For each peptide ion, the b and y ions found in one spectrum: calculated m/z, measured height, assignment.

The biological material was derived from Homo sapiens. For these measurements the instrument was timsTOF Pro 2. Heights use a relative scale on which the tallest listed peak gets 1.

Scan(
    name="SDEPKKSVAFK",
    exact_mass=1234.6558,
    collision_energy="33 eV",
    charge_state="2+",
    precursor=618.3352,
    m_z=[294.181, 332.109, 551.319, 557.257, 679.414, 685.352, 772.384, 807.509, 904.561, 942.489, 1033.604, 1089.557],
    intensity=[0.88, 0.43, 0.42, 0.17, 0.18, 0.18, 0.50, 0.23, 1.00, 0.35, 0.42, 0.70],
    ion=["y2", "b3", "y5", "b5", "y6", "b6", "b7", "y7", "y8", "b9", "y9", "b10"]
)

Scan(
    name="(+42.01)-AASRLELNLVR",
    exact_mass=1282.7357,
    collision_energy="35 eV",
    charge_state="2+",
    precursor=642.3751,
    m_z=[428.225, 501.314, 614.398, 670.352, 743.441, 783.436, 856.525, 897.479, 1010.563, 1109.631],
    intensity=[0.47, 0.19, 0.80, 0.17, 0.34, 0.31, 0.17, 0.19, 0.31, 1.00],
    ion=["b4", "y4", "y5", "b6", "y6", "b7", "y7", "b8", "b9", "b10"]
)

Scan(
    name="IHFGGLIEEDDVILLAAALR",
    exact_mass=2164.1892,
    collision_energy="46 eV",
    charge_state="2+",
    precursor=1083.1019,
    m_z=[251.150, 398.219, 430.277, 455.240, 501.314, 512.262, 614.398, 625.346, 727.482, 738.430, 840.567, 867.472, 939.635, 1054.662, 1111.542, 1169.689, 1298.731, 1427.774, 1540.858, 1664.889],
    intensity=[0.54, 0.21, 0.09, 0.09, 0.17, 1.00, 0.08, 0.35, 0.09, 0.26, 0.34, 0.11, 0.48, 0.08, 0.08, 0.29, 0.17, 0.21, 0.26, 0.43],
    ion=["b2", "b3", "y4", "b4", "y5", "b5", "y6", "b6", "y7", "b7", "y8", "b8", "y9", "y10", "b10", "y11", "y12", "y13", "y14", "b15"]
)

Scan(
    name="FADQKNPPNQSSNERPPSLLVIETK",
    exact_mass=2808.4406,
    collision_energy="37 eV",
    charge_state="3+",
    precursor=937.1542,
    m_z=[248.160, 462.198, 490.287, 548.834, 590.293, 704.336, 791.944, 857.401, 1053.563, 1110.585, 1111.053, 1160.588, 1174.632],
    intensity=[0.65, 0.72, 0.33, 0.61, 0.36, 0.49, 0.17, 0.64, 0.57, 0.16, 1.00, 0.38, 0.39],
    ion=["y2", "b4", "y4", "y10++", "b5", "b6", "y14++", "b15++", "y19++", "y20++", "b20++", "b21++", "y21++"]
)

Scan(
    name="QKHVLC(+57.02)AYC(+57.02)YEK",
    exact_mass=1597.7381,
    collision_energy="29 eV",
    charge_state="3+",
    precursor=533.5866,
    m_z=[439.219, 599.249, 606.372, 762.313, 833.350],
    intensity=[0.46, 1.00, 0.64, 0.28, 0.51],
    ion=["y3", "y4", "b5", "y5", "y6"]
)

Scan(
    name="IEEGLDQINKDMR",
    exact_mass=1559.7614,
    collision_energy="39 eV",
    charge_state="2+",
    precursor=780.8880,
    m_z=[306.159, 372.177, 421.186, 429.198, 549.281, 663.324, 776.408, 904.467, 1019.494, 1189.599, 1255.616, 1318.642],
    intensity=[1.00, 0.56, 0.14, 0.49, 0.27, 0.85, 0.28, 0.51, 0.60, 0.33, 0.52, 0.48],
    ion=["y2", "b3", "y3", "b4", "y4", "y5", "y6", "y7", "y8", "y10", "b11", "y11"]
)

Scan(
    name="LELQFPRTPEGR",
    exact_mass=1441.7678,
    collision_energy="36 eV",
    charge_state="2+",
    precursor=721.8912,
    m_z=[243.134, 356.218, 458.236, 631.345, 715.385, 812.437, 884.499, 959.506, 1211.642, 1268.663],
    intensity=[0.31, 1.00, 0.49, 0.49, 0.12, 0.57, 0.42, 0.46, 0.24, 0.43],
    ion=["b2", "b3", "y4", "b5", "y6", "y7", "b7", "y8", "b10", "b11"]
)

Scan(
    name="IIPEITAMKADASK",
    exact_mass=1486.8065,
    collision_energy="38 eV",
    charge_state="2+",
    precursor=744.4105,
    m_z=[227.175, 305.182, 324.228, 420.209, 453.271, 491.246, 566.355, 619.341, 750.381, 821.419, 922.466, 1035.550, 1164.593, 1261.646],
    intensity=[0.85, 1.00, 0.22, 0.61, 0.24, 0.96, 0.54, 0.50, 0.89, 0.89, 0.54, 0.22, 0.43, 0.89],
    ion=["b2", "y3", "b3", "y4", "b4", "y5", "b5", "y6", "y7", "y8", "y9", "y10", "y11", "y12"]
)

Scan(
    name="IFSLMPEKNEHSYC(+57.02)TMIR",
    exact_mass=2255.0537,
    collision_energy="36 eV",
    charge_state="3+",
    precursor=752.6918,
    m_z=[261.160, 288.203, 348.192, 419.243, 534.242, 663.829, 680.322, 832.880, 843.385, 898.400, 930.417, 954.942, 998.458, 1067.476, 1071.992, 1310.562, 1438.657, 1664.752],
    intensity=[0.30, 0.14, 0.91, 0.50, 0.12, 0.90, 0.12, 0.56, 0.32, 0.32, 0.39, 0.25, 1.00, 0.12, 0.76, 0.14, 0.27, 0.11],
    ion=["b2", "y2", "b3", "y3", "y8++", "b11++", "y5", "y13++", "y6", "y14++", "y7", "y15++", "y16++", "y8", "y17++", "y10", "y11", "y13"]
)

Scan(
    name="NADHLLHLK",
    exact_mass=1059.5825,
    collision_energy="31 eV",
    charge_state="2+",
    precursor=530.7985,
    m_z=[301.114, 397.256, 438.173, 510.340, 551.257, 623.424, 664.341, 760.483, 801.400, 875.510, 914.484],
    intensity=[0.16, 0.72, 0.80, 0.88, 1.00, 0.93, 0.61, 0.46, 0.45, 0.32, 0.19],
    ion=["b3", "y3", "b4", "y4", "b5", "y5", "b6", "y6", "b7", "y7", "b8"]
)

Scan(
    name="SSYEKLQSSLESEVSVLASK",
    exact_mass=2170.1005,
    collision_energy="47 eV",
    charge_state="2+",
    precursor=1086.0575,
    m_z=[305.182, 418.266, 467.177, 595.272, 604.366, 708.356, 1048.552, 1335.700, 1567.749, 1576.843],
    intensity=[1.00, 0.08, 0.08, 0.10, 0.08, 0.25, 0.17, 0.20, 0.20, 0.08],
    ion=["y3", "y4", "b4", "b5", "y6", "b6", "y10", "y13", "b14", "y15"]
)